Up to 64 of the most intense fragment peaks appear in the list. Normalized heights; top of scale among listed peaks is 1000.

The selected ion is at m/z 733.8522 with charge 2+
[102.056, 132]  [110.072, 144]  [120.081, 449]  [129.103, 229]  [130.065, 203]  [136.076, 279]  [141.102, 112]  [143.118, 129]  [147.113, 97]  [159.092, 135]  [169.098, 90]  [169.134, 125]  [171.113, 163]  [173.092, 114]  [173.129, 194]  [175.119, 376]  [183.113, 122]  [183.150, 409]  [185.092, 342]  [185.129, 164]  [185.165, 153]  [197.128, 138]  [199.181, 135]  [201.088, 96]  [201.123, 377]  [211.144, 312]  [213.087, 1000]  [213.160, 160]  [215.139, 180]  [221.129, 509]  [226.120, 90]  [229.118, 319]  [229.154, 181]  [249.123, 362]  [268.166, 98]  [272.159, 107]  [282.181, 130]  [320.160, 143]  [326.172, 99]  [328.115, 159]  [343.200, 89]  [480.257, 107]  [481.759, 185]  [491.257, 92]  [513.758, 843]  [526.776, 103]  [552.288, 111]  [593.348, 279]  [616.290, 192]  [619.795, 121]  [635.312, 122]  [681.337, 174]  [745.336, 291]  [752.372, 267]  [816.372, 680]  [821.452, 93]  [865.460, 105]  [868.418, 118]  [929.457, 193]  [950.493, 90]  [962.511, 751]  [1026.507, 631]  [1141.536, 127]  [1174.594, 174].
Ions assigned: 175.12 -> y1+ +R; 616.29 -> y4+ +FFM(+15.99); 745.34 -> y5+ +E; 816.37 -> y6+ +A; 929.46 -> y7+ +L; 1026.51 -> y8+ +P; 513.76 -> y8++; 1141.54 -> y9+ +D; 619.80 -> y10++ +P; 229.12 -> b2+ +ID; 326.17 -> b3+ +P; 681.34 -> y5-CH4SO+; 752.37 -> y6-CH4SO+; 865.46 -> y7-CH4SO+; 962.51 -> y8-CH4SO+; 481.76 -> y8-CH4SO++; 1174.59 -> y10-CH4SO+; 201.12 -> a2+; 282.18 -> internal PLA; 328.12 -> internal DPD; 102.06 -> E immonium; 120.08 -> F immonium
Possible identities:
* IDPDPLAEFFM(+15.99)R	firm
PTMs: oxidation on M11
Error: -0.9 ppm
Intensity explained: 46%
Bonds covered: 8 of 11
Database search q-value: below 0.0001
Species: Frankia alni

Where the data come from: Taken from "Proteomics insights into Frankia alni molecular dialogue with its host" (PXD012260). Derived from Frankia alni ACN14a. The proteins had been digested by trypsin. Mass spectrometer used: Q Exactive.